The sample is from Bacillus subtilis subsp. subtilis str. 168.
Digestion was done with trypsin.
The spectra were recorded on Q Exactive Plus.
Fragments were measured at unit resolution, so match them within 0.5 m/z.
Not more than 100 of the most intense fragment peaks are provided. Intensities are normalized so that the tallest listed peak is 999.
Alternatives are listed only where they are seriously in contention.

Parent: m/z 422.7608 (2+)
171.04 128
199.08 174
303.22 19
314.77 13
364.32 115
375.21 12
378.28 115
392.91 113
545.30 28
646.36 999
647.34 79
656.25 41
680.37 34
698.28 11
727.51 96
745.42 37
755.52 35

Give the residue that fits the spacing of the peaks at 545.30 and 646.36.
They sit 101.06 apart, and that matches threonine (T) (residue mass 101.05).

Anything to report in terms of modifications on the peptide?
No, none to report.

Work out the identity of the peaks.
y3 +GVK 303.22
y5 +EL 545.30
y6 +T 646.36
y7 +V 745.42
b2 +VV 199.08
y7-H2O 727.51
y7-H2O++ 364.32
b7-H2O 680.37
a2 171.04
y6 iso1 647.34

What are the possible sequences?
* VVTELGVK: very high, 99%

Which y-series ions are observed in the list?
y3, y5, y6 and y7.